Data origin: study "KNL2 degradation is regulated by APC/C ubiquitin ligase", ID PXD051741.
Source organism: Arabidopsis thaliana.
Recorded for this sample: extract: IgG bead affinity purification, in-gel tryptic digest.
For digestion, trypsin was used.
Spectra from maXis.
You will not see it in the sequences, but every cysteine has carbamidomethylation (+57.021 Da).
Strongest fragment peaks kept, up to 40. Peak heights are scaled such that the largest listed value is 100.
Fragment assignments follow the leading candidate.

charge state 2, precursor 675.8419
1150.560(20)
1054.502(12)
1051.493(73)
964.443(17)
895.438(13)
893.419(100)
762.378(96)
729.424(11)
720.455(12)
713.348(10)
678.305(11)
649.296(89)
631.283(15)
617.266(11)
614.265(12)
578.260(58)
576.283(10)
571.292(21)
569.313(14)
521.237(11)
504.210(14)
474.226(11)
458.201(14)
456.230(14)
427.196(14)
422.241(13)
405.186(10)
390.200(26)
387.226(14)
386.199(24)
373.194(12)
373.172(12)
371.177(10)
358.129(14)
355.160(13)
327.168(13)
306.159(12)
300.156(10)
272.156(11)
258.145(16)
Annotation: 390.20 y3 +DQK, 521.24 y4 +M, 578.26 y5 +G, 649.30 y6 +A, 762.38 y7 +L, 893.42 y8 +M, 964.44 y9 +A, 1051.49 y10 +S, 1150.56 y11 +V, 387.23 b4, 258.15 y2-NH3, 373.17 y3-NH3, 504.21 y4-NH3, 631.28 y6-H2O, 474.23 y9-NH3(2+), 571.29 b6-H2O
Interpretation: LSVSAMLAGMDQK, probability 99%
PTMs: none; Theoretical neutral mass: 1349.6683 Da; Cleavages seen: 9 of 12; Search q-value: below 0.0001; Measured neutral mass: 1349.669 Da; Order not fixed by the main ion series: L1-S2, D11-K13